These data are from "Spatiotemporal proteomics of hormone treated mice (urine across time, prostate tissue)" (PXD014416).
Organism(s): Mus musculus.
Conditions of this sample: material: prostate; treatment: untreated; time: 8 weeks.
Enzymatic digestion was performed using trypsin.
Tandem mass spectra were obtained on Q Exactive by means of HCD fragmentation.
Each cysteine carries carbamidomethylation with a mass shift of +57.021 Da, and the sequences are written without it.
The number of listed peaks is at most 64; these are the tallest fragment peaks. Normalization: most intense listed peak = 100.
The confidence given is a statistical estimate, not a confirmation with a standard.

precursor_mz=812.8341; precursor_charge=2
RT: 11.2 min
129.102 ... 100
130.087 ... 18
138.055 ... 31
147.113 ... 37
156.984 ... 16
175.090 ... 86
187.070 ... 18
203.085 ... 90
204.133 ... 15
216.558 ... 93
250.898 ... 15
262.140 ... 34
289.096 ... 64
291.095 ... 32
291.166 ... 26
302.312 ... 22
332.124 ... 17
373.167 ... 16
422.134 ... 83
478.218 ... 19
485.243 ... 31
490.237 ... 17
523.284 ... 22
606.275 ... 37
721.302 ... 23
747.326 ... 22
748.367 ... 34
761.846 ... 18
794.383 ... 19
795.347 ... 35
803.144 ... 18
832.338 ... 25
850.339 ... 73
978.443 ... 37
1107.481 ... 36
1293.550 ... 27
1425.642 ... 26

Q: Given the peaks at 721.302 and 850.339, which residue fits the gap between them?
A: Taking the difference yields 129.037, in agreement with glutamate (E), residue mass 129.043.

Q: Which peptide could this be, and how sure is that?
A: MAEGEEKEDQSEDK (almost certain)

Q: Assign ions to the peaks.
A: 129.102 (y1-H2O) | 130.087 (y1-NH3) | 147.113 (y1) | 175.090 (a2) | 187.070 (internal-EG) | 203.085 (b2) | 262.140 (y2) | 332.124 (b3) | 373.167 (y3-H2O) | 478.218 (y4) | 606.275 (y5) | 721.302 (y6) | 747.326 (y13²⁺) | 832.338 (y7-H2O) | 850.339 (y7) | 978.443 (y8) | 1107.481 (y9) | 1293.550 (y11)